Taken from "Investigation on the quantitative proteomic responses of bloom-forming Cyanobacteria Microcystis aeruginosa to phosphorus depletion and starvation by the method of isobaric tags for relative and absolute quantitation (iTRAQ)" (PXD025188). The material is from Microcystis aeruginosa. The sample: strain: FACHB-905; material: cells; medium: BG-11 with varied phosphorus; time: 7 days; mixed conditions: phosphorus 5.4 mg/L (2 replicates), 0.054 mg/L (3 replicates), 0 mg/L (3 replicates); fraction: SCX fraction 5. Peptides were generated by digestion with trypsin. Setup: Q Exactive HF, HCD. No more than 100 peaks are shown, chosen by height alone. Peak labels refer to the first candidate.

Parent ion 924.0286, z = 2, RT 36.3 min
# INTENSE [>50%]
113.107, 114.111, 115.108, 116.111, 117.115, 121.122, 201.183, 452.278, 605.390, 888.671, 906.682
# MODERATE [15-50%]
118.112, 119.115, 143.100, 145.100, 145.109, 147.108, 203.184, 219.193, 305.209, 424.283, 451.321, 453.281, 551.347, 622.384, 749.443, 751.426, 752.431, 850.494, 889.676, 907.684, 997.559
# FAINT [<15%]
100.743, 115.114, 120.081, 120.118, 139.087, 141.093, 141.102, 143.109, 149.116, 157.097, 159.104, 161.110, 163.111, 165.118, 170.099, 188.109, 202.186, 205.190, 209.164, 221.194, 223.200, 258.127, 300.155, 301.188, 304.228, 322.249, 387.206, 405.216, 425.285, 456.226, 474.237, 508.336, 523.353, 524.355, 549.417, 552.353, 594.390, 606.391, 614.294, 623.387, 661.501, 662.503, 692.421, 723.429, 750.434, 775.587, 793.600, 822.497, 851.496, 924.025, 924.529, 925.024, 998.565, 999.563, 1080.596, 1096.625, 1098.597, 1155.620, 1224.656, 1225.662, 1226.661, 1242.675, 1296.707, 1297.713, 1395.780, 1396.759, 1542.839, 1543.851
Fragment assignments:
| m/z | ion |
|---|---|
| 451.321 | y1 +K[+304.2054] |
| 508.336 | y2 +G |
| 605.390 | y3 +P |
| 692.421 | y4 +S |
| 749.443 | y5 +G |
| 1096.625 | y8 +VFT |
| 1225.662 | y9 +E |
| 1296.707 | y10 +A |
| 1395.780 | y11 +V |
| 452.278 | b1 +[+304.2054]-F |
| 551.347 | b2 +V |
| 622.384 | b3 +A |
| 751.426 | b4 +E |
| 850.494 | b5 +V |
| 997.559 | b6 +F |
| 1098.597 | b7 +T |
| 1155.620 | b8 +G |
| 1242.675 | b9 +S |
| 1080.596 | b7-H2O |
| 1224.656 | b9-H2O |
| 424.283 | a1 |
| 523.353 | a2 |
| 594.390 | a3 |
| 723.429 | a4 |
| 822.497 | a5 |
| 924.025 | precursor²⁺ |
| 300.155 | int(VAE) |
| 305.209 | cleaved tag |
| 113.107 | reporter ion |
| 114.111 | reporter ion |
| 115.108 | reporter ion |
| 115.114 | reporter ion |
| 116.111 | reporter ion |
| 117.115 | reporter ion |
| 118.112 | reporter ion |
| 119.115 | reporter ion |
| 120.118 | reporter ion |
| 121.122 | reporter ion |
| 425.285 | a1+i |
| 453.281 | b1+i |
| 524.355 | a2+i |
| 552.353 | b2+i |
| 606.391 | y3+i |
| 623.387 | b3+i |
| 752.431 | b4+i |
| 851.496 | b5+i |
| 924.529 | precursor²⁺+i |
| 925.024 | precursor²⁺+2i |
| 998.565 | b6+i |
| 999.563 | b6+2i |
| 1226.661 | y9+i |
| 1297.713 | y10+i |
Ranked matches:
1. [+304.2054]-FVAEVFTGSPGK[+304.2054] | 0.99
Formula: C72[13C]14H135N19[15N]2O23 | Error: -1.3 ppm | Cleavages seen: 11 of 11 | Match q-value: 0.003 | Protein: ATP synthase subunit beta (atpD, B0JFM7) | Organism: Microcystis aeruginosa | Measured neutral mass: 1846.043 Da | Termini: one end was not made by the enzyme | Order not shown by the fragments: none